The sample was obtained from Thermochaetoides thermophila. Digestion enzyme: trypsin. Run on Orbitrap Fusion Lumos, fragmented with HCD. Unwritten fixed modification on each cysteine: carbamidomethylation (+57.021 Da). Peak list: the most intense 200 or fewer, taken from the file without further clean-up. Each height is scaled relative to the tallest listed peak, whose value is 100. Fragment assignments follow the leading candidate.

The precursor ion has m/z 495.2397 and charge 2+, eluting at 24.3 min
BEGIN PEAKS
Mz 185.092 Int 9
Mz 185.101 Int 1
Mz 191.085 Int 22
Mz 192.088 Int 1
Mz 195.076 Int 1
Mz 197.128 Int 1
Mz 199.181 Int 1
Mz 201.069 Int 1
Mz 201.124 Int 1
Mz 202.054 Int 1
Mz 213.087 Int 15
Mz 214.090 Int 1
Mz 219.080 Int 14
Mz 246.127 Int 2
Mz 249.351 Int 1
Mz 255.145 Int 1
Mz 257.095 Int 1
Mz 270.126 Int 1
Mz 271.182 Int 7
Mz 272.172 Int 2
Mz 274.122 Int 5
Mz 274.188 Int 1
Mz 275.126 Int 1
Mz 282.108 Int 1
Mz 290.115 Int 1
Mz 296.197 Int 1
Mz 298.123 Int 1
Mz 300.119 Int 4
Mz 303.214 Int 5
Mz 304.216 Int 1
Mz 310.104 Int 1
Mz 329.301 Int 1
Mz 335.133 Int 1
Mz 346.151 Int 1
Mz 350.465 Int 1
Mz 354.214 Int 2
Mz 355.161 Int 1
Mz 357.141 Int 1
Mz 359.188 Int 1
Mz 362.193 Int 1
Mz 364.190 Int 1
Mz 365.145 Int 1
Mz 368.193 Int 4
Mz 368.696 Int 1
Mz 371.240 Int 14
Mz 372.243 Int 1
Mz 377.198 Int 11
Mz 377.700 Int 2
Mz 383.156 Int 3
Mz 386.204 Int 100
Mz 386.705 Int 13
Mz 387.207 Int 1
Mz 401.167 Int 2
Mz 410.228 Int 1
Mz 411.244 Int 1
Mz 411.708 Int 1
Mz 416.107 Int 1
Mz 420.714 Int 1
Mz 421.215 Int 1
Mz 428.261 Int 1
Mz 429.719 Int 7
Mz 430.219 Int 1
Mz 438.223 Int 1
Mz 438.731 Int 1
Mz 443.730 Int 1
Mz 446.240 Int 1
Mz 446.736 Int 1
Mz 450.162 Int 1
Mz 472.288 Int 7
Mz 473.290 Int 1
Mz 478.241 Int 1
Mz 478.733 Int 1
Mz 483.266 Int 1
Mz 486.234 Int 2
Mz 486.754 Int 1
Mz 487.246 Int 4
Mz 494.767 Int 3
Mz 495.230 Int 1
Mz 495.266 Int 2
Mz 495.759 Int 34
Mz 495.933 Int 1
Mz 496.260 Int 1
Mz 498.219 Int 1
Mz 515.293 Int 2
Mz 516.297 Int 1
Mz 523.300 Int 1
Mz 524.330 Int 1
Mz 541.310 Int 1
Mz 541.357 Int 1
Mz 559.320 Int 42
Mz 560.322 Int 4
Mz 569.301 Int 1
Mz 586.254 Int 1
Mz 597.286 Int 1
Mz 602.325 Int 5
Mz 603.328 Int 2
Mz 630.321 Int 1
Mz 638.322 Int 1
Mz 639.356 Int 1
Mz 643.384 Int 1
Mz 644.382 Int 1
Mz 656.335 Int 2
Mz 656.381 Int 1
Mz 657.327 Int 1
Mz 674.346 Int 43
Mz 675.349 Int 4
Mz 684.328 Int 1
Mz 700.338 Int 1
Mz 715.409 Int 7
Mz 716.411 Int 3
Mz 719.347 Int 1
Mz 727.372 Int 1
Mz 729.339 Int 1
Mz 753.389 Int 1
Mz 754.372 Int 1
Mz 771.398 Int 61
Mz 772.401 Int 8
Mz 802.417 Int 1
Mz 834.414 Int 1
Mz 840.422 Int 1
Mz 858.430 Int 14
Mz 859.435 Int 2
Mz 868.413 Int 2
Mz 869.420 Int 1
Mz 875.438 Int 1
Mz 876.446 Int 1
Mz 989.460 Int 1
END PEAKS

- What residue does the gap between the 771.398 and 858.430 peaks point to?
  The two peaks differ by 87.032; this matches serine (S), residue mass 87.032.

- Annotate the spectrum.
  274.188 → y(2) +VR
371.240 → y(3) +P
472.288 → y(4) +T
559.320 → y(5) +S
674.346 → y(6) +D
771.398 → y(7) +P
386.204 → y(7)²⁺
858.430 → y(8) +S
429.719 → y(8)²⁺
219.080 → b(2) +MS
354.214 → y(3)-NH3
541.310 → y(5)-H2O
656.335 → y(6)-H2O
753.389 → y(7)-H2O
754.372 → y(7)-NH3
377.198 → y(7)-H2O²⁺
840.422 → y(8)-H2O
420.714 → y(8)-H2O²⁺
201.069 → b(2)-H2O
298.123 → b(3)-H2O
191.085 → a(2)
486.234 → p-H2O²⁺
185.092 → internal SP
197.128 → internal PV
213.087 → internal PD
282.108 → internal SPD-H2O
300.119 → internal SPD
401.167 → internal PDST
498.219 → internal PDSTP
597.286 → internal PDSTPV
192.088 → a(2) iso1
214.090 → internal PD iso1
372.243 → y(3) iso1
377.700 → y(7)-H2O²⁺ iso1
386.705 → y(7)²⁺ iso1
387.207 → y(7)²⁺ iso2
421.215 → y(8)-H2O²⁺ iso1
430.219 → y(8)²⁺ iso1
473.290 → y(4) iso1
560.322 → y(5) iso1
675.349 → y(6) iso1
772.401 → y(7) iso1
859.435 → y(8) iso1

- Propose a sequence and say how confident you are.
  MSPDSTPVR
ID confidence: high